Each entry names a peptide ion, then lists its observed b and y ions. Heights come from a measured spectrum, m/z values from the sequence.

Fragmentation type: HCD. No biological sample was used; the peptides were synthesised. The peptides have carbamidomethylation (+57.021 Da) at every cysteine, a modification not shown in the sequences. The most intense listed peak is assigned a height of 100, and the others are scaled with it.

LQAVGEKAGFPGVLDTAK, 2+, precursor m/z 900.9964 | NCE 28
* 242.150 -> 43 b2,
* 313.187 -> 71 b3,
* 319.198 -> 29 y3,
* 412.255 -> 14 b4,
* 434.225 -> 29 y4,
* 547.309 -> 14 y5,
* 598.320 -> 14 b6,
* 695.372 -> 14 y14^2,
* 744.906 -> 29 y15^2,
* 780.425 -> 57 y16^2,
* 797.452 -> 43 b8,
* 800.451 -> 100 y8,
* 844.454 -> 14 y17^2,
* 1001.541 -> 43 b10,
* 1004.541 -> 57 y10,
* 1075.578 -> 57 y11,
* 1203.673 -> 29 y12,
* 1389.737 -> 43 y14

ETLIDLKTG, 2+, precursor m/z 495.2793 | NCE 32
* 177.087 -> 17 y2,
* 231.098 -> 24 b2,
* 305.182 -> 62 y3,
* 323.692 -> 5 y6^2,
* 344.182 -> 8 b3,
* 418.266 -> 44 y4,
* 533.293 -> 100 y5,
* 646.377 -> 47 y6,
* 759.461 -> 18 y7,
* 860.509 -> 3 y8

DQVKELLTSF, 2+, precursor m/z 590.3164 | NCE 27
* 166.086 -> 58 y1,
* 244.093 -> 41 b2,
* 253.118 -> 100 y2,
* 343.161 -> 11 b3,
* 354.166 -> 17 y3,
* 357.195 -> 2 b6^2,
* 413.737 -> 3 b7^2,
* 464.261 -> 8 b8^2,
* 467.250 -> 4 y4,
* 471.256 -> 1 b4,
* 507.777 -> 3 b9^2,
* 600.299 -> 7 b5,
* 709.377 -> 1 y6,
* 713.383 -> 31 b6,
* 826.467 -> 46 b7,
* 837.472 -> 19 y7,
* 927.515 -> 34 b8,
* 936.540 -> 21 y8,
* 1014.547 -> 13 b9

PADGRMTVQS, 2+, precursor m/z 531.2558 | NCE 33
* 106.050 -> 29 y1,
* 169.097 -> 60 b2,
* 234.108 -> 44 y2,
* 284.124 -> 21 b3,
* 314.647 -> 4 b6^2,
* 333.177 -> 4 y3,
* 365.171 -> 62 b7^2,
* 414.705 -> 48 b8^2,
* 478.735 -> 73 b9^2,
* 497.247 -> 8 b5,
* 628.287 -> 8 b6,
* 729.335 -> 40 b7,
* 778.388 -> 31 y7,
* 828.403 -> 100 b8,
* 893.415 -> 77 y8,
* 956.462 -> 10 b9,
* 964.452 -> 77 y9

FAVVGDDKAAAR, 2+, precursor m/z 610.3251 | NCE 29
* 175.119 -> 6 y1,
* 219.113 -> 100 b2,
* 246.156 -> 2 y2,
* 316.180 -> 2 y6^2,
* 317.193 -> 5 y3,
* 318.181 -> 77 b3,
* 373.693 -> 2 y7^2,
* 388.230 -> 8 y4,
* 402.204 -> 18 y8^2,
* 417.250 -> 7 b4,
* 451.738 -> 66 y9^2,
* 452.232 -> 17 b9^2,
* 501.272 -> 80 y10^2,
* 516.325 -> 15 y5,
* 536.791 -> 31 y11^2,
* 589.298 -> 1 b6,
* 631.352 -> 13 y6,
* 746.379 -> 11 y7,
* 803.401 -> 85 y8,
* 902.469 -> 54 y9,
* 903.457 -> 13 b9,
* 1001.537 -> 16 y10,
* 1072.575 -> 2 y11

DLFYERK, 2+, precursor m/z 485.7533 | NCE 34
* 147.113 -> 37 y1,
* 229.118 -> 27 b2,
* 298.164 -> 3 y4^2,
* 303.214 -> 13 y2,
* 371.698 -> 23 y5^2,
* 376.187 -> 3 b3,
* 428.240 -> 3 y6^2,
* 432.257 -> 25 y3,
* 595.320 -> 88 y4,
* 742.388 -> 100 y5

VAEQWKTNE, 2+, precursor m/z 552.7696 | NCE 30
* 148.060 -> 100 y1,
* 171.113 -> 91 b2,
* 262.103 -> 14 y2,
* 300.155 -> 23 b3,
* 363.151 -> 9 y3,
* 403.196 -> 10 y6^2,
* 428.214 -> 15 b4,
* 467.717 -> 4 y7^2,
* 479.243 -> 6 b8^2,
* 491.246 -> 52 y4,
* 503.235 -> 7 y8^2,
* 614.293 -> 3 b5,
* 677.325 -> 78 y5,
* 742.388 -> 5 b6,
* 805.384 -> 32 y6,
* 843.436 -> 10 b7,
* 934.427 -> 56 y7,
* 957.479 -> 9 b8,
* 1005.464 -> 32 y8

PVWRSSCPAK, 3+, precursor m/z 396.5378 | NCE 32
* 147.113 -> 65 y1,
* 197.128 -> 23 b2,
* 218.150 -> 16 y2,
* 270.158 -> 2 b4^2,
* 313.674 -> 2 b5^2,
* 315.203 -> 39 y3,
* 325.152 -> 13 y6^2,
* 357.190 -> 6 b6^2,
* 403.203 -> 5 y7^2,
* 437.205 -> 27 b7^2,
* 475.233 -> 4 y4,
* 485.732 -> 2 b8^2,
* 496.243 -> 94 y8^2,
* 539.309 -> 4 b4,
* 545.777 -> 100 y9^2,
* 562.265 -> 3 y5,
* 649.297 -> 42 y6,
* 713.373 -> 9 b6,
* 805.398 -> 5 y7,
* 873.404 -> 24 b7,
* 991.478 -> 3 y8

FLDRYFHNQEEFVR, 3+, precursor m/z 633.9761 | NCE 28
* 175.119 -> 40 y1,
* 261.160 -> 10 b2,
* 274.187 -> 7 y2,
* 376.187 -> 3 b3,
* 404.203 -> 1 y6^2,
* 421.256 -> 28 y3,
* 461.225 -> 19 y7^2,
* 490.243 -> 85 b7^2,
* 529.754 -> 42 y8^2,
* 532.288 -> 13 b4,
* 547.264 -> 100 b8^2,
* 550.298 -> 50 y4,
* 603.289 -> 11 y9^2,
* 611.294 -> 61 b9^2,
* 675.815 -> 34 b10^2,
* 679.341 -> 85 y5,
* 684.820 -> 7 y10^2,
* 695.351 -> 13 b5,
* 740.336 -> 34 b11^2,
* 762.871 -> 9 y11^2,
* 807.400 -> 70 y6,
* 813.870 -> 20 b12^2,
* 820.384 -> 58 y12^2,
* 842.420 -> 71 b6,
* 863.405 -> 8 b13^2,
* 876.926 -> 23 y13^2,
* 921.442 -> 87 y7,
* 979.478 -> 38 b7,
* 1058.501 -> 6 y8,
* 1093.521 -> 5 b8

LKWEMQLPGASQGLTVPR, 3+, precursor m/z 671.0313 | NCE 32
* 175.119 -> 18 y1,
* 242.186 -> 8 b2,
* 272.172 -> 34 y2,
* 371.240 -> 15 y3,
* 385.730 -> 2 y7^2,
* 408.707 -> 3 b6^2,
* 428.266 -> 6 b3,
* 465.249 -> 2 b7^2,
* 472.288 -> 50 y4,
* 541.801 -> 67 y11^2,
* 557.308 -> 6 b4,
* 585.372 -> 19 y5,
* 598.343 -> 6 y12^2,
* 621.321 -> 2 b11^2,
* 642.393 -> 100 y6,
* 685.350 -> 1 b12^2,
* 713.861 -> 2 b13^2,
* 770.452 -> 24 y7,
* 792.414 -> 2 y15^2,
* 816.407 -> 21 b6,
* 857.484 -> 32 y8,
* 885.454 -> 3 y16^2,
* 918.987 -> 6 b17^2,
* 928.521 -> 10 y9,
* 929.491 -> 29 b7,
* 985.543 -> 27 y10,
* 1082.595 -> 42 y11,
* 1154.603 -> 5 b10,
* 1241.635 -> 3 b11

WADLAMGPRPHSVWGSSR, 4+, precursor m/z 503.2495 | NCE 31
* 175.119 -> 8 y1,
* 258.124 -> 7 b2,
* 262.151 -> 2 y2,
* 296.646 -> 6 y5^2,
* 346.180 -> 2 y6^2,
* 349.183 -> 5 y3,
* 373.151 -> 3 b3,
* 406.204 -> 54 y4,
* 441.562 -> 1 y12^3,
* 485.242 -> 6 y13^3,
* 486.235 -> 2 b4,
* 499.747 -> 3 b9^2,
* 506.752 -> 2 y9^2,
* 508.921 -> 5 y14^3,
* 546.616 -> 8 y15^3,
* 557.272 -> 2 b5,
* 584.958 -> 9 y16^3,
* 592.284 -> 100 y5,
* 608.637 -> 10 y17^3,
* 616.803 -> 3 b11^2,
* 633.329 -> 24 y11^2,
* 660.319 -> 3 b12^2,
* 661.839 -> 73 y12^2,
* 691.352 -> 11 y6,
* 727.359 -> 77 y13^2,
* 762.878 -> 72 y14^2,
* 778.384 -> 8 y7,
* 819.420 -> 11 y15^2,
* 876.934 -> 4 y16^2,
* 1012.496 -> 4 y9